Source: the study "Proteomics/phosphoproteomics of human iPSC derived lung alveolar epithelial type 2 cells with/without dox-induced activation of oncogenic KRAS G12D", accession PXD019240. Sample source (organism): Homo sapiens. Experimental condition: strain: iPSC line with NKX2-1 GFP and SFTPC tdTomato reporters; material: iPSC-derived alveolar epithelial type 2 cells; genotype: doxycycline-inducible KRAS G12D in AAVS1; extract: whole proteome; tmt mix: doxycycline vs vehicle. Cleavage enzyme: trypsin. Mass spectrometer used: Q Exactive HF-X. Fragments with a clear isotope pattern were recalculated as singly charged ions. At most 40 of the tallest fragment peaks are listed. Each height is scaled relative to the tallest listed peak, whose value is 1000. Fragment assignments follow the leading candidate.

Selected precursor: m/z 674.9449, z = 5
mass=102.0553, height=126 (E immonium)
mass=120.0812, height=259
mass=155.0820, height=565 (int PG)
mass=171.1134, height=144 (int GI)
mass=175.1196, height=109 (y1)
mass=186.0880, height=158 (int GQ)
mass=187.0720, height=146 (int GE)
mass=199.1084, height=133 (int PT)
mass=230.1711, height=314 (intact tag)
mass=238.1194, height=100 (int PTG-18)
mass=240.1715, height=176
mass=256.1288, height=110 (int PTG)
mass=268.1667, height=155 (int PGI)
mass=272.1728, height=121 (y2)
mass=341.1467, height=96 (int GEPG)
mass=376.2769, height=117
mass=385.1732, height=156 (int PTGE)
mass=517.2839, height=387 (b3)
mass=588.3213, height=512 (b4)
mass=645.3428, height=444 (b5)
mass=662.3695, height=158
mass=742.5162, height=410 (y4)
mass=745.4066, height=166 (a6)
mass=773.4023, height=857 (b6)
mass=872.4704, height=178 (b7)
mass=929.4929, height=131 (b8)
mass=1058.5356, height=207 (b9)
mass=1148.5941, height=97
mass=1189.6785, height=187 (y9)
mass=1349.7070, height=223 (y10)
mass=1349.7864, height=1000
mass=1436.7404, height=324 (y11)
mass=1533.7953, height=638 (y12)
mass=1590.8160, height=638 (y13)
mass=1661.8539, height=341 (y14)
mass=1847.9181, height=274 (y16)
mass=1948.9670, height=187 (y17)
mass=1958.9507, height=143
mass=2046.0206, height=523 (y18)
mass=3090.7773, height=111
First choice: (tmt)-GTEAGQVGEPGIPTGEAGPSC(cam)SSASDK(tmt)LPR
Chance of being right: 99%
Chemical formula: C135[13C]8H234N38[15N]2O51S
Monoisotopic mass: 3369.6876 Da
Share of listed intensity explained: 81%
Cleavages seen: 19 of 29
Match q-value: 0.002
From protein: Protein phosphatase 1G (PPM1G, O15355)
Protein's organism: Homo sapiens
Observed mass: 3369.688 Da